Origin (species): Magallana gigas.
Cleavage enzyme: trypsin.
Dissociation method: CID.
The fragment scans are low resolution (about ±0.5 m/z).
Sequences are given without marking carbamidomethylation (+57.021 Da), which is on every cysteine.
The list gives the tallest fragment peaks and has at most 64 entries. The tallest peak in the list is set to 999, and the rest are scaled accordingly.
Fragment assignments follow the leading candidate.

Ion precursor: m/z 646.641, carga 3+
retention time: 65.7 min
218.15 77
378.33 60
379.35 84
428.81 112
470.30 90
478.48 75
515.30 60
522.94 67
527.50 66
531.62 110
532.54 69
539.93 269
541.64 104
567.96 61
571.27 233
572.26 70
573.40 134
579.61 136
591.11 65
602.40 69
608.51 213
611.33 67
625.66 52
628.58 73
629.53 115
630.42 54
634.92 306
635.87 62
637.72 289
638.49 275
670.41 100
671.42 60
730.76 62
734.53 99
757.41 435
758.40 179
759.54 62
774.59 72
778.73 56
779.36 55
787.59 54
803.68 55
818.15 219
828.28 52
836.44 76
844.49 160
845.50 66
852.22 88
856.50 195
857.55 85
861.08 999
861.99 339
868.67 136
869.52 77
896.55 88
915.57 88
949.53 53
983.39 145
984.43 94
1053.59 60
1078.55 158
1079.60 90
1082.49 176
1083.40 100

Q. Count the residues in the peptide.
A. 18 residues long.

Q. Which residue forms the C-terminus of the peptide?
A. Lysine (K)

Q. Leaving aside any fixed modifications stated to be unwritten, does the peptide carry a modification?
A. None to report.

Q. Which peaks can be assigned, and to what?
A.
218.15	y2
470.30	y4
571.27	y5
670.41	y6
757.41	y7
379.35	y7²⁺
856.50	y8
428.81	y8²⁺
478.48	y9²⁺
774.59	y14²⁺
818.15	y15²⁺
868.67	y16²⁺
579.61	y16³⁺
608.51	y17³⁺
836.44	b8
983.39	b9
1082.49	b10
541.64	b10²⁺
634.92	b12²⁺
861.08	b16²⁺
896.55	b17²⁺
572.26	y5 M+1
758.40	y7 M+1
857.55	y8 M+1
984.43	b9 M+1
1083.40	b10 M+1

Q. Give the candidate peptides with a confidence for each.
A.
1. DSTSSDKDFVVSVTHDAK, confident

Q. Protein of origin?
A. Tyrosine-protein kinase (A0A8W8IY10), residues 90 to 107; the same sequence is also encoded elsewhere (other genes: 1).

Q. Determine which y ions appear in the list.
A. y2, y4, y5, y6, y7, y8, y9, y14, y15, y16 and y17.

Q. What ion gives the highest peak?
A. m/z 861.08 is identified as b16²⁺, representing the first 16 residues (DSTSSDKDFVVSVTHD), charge 2+.

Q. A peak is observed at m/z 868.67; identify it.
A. The signal at m/z 868.67 corresponds to y16²⁺, namely the last 16 residues (TSSDKDFVVSVTHDAK), charge 2+.